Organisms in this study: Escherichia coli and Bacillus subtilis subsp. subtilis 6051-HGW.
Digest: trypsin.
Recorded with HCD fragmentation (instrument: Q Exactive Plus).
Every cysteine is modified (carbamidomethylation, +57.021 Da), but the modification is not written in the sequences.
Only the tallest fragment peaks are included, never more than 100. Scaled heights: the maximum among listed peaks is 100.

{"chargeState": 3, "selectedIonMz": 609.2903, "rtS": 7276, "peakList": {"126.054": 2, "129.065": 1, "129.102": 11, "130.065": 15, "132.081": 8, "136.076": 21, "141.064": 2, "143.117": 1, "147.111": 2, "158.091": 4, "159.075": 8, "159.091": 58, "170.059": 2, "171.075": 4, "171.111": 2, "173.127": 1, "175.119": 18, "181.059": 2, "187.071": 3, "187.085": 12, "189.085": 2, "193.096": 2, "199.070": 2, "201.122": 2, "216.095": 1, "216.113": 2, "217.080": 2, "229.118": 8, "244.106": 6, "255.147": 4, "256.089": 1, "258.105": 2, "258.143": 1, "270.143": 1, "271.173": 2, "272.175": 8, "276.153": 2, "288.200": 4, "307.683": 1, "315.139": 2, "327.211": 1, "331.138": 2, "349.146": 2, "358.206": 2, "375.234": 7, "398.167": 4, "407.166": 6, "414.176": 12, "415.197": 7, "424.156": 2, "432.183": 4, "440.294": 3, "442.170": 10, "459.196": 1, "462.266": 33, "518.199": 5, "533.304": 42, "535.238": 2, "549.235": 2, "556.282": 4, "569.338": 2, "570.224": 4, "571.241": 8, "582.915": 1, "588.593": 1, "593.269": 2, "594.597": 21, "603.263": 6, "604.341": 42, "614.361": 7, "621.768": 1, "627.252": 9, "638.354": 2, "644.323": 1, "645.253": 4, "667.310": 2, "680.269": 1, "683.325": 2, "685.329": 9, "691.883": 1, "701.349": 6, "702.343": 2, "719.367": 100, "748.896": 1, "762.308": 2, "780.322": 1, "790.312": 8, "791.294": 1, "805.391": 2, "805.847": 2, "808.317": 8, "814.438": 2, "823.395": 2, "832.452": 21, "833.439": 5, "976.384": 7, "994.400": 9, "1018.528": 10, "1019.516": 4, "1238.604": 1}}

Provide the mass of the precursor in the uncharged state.
Neutral mass = 3 × (m/z − 1.00728) = 1824.849 Da.

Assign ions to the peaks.
719.367 (y7+); 159.091 (imm. W); 604.341 (y6+); 533.304 (y5+); 462.266 (y4+); 832.452 (y8+); 136.076 (imm. Y); 175.119 (y1+); 442.170 (b4-H2O+); 1018.528 (y9+); 627.252 (b6-H2O+); 994.400 (b8+); 229.118 (int. ID); 790.312 (b7-H2O+); 159.075 (int. AS); 808.317 (b7+); 375.234 (y3+); 415.197 (int. WID); 976.384 (b8-H2O+); 244.106 (int. GW); 701.349 (y7-H2O+); 288.200 (y2+); 570.224 (b5-H2O+); 158.091 (y1-NH3+); 645.253 (b6+); 187.071 (int. DA); 201.122 (int. SL); 217.080 (b2+); 199.070 (b2-H2O+); 358.206 (y3-NH3+); 814.438 (y8-H2O+); 189.085 (a2+); 271.173 (y2-NH3+); 805.391 (y14++); 141.064 (int. AS-H2O); 216.113 (int. GW-CO); 331.138 (int. SGW); 702.343 (y7-NH3+); 256.089 (b3-H2O+); 173.127 (int. SL-CO); 1238.604 (y11+); 791.294 (b7-NH3+); 459.196 (int. SGWQ)

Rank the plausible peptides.
ESGWQGYWIDAASSLR
Confidence: 0.99

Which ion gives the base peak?
Peak at m/z 719.367, assigned y7+: the last 7 residues (DAASSLR), charge 1+.

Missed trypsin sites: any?
Zero missed sites.

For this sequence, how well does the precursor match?
Theory gives m/z 609.2883; the error is then +3.3 ppm.